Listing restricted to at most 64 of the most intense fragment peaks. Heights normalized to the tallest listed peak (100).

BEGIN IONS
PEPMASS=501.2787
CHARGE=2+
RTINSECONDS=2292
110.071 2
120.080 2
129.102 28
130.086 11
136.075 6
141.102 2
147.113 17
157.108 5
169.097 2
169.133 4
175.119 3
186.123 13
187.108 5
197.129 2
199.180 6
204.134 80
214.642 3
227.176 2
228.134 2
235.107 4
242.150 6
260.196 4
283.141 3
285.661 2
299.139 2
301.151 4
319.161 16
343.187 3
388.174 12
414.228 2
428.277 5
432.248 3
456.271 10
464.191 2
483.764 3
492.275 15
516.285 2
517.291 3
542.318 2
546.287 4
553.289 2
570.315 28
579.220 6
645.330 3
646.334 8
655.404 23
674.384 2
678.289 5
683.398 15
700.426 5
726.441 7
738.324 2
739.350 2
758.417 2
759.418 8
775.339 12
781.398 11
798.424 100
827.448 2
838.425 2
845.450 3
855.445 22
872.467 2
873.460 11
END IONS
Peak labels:
y1	147.113
y2	204.134
y3	319.161
y4	432.248
y5	546.287
y7	845.450
b2	343.187
b3	456.271
b4	570.315
b4++	285.661
b5	683.398
b6	798.424
b7	855.445
y1-H2O	129.102
y1-NH3	130.086
y2-H2O	186.123
y2-NH3	187.108
y3-H2O	301.151
b4-NH3	553.289
b6-NH3	781.398
b7-NH3	838.425
a3	428.277
a4	542.318
a5	655.404
a7	827.448
p-H2O++	492.275
int. IN	228.134
Leading candidate: RWINIDGK
Match confidence: 99%
Modifications: none
Formula: C45H72N14O12
Calculated monoisotopic mass: 1000.5454 Da
Precursor mass error: -2.6 ppm
Intensity explained: 73%
Bond coverage: 7 of 7
Protein match: Regulator of G-protein signaling 9 (RGS9, O75916)
Protein positions: 364-371
Taxon: Homo sapiens
Stretches of unproven order: none

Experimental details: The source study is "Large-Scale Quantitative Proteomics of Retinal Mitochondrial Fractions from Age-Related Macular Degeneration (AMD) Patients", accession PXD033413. Sample origin: Homo sapiens. Conditions of this sample: material: retinal pigment epithelium, organelle-enriched fraction; clinical group: early AMD (Minnesota Grading System stage 2). Cleavage enzyme: trypsin. Acquisition instrument: Orbitrap Fusion Lumos.